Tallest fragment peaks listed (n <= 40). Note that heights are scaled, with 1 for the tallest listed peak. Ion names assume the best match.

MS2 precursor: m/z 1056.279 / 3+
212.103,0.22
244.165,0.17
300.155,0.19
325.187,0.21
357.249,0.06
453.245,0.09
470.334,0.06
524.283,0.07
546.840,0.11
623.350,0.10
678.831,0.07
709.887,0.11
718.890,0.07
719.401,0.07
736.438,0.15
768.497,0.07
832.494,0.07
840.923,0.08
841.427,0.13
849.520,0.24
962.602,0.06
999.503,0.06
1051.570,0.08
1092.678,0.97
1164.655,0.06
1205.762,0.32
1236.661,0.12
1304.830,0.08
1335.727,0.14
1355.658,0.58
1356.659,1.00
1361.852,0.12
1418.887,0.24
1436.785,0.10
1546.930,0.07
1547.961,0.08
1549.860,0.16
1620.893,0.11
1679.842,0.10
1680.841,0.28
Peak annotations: y2 at 244.17, y3 at 357.25, y4 at 470.33, y7 at 768.50, y10 at 1092.68, y10^2+ at 546.84, y11 at 1205.76, y12 at 1304.83, y13 at 1361.85, y15 at 1546.93, b11 at 1236.66, b12 at 1335.73, b13 at 1436.79, b13^2+ at 718.89, b14 at 1549.86, b15 at 1620.89, b13-H2O^2+ at 709.89, internal PN at 212.10, internal LPN at 325.19, internal PNIQ at 453.25, internal PNIQA at 524.28, internal PNIQAV at 623.35
Potential peptides: {"NDE(-18.01)ELNKLLGKVTIAQGGVLPNIQAVLLPK": "10%", "NDEE(-18.01)LNKLLGKVTIAQGGVLPNIQAVLLPK": "10%", "ND(-18.01)EELNKLLGKVTIAQGGVLPNIQAVLLPK": "10%"}
These differ only in where the modification sits.
Neutral mass: 3165.815 Da

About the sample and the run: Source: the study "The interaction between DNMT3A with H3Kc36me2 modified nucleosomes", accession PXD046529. Material from Homo sapiens was analysed. Sample conditions: material: recombinant DNMT3A1 (1-427) in complex with H3Kc36me2 nucleosomes; treatment: EDC/sulfo-NHS cross-linking; extract: gel bands above DNMT3A1 1-427, tryptic digest. The sample was digested using trypsin. Analysis was carried out on Orbitrap Fusion Lumos.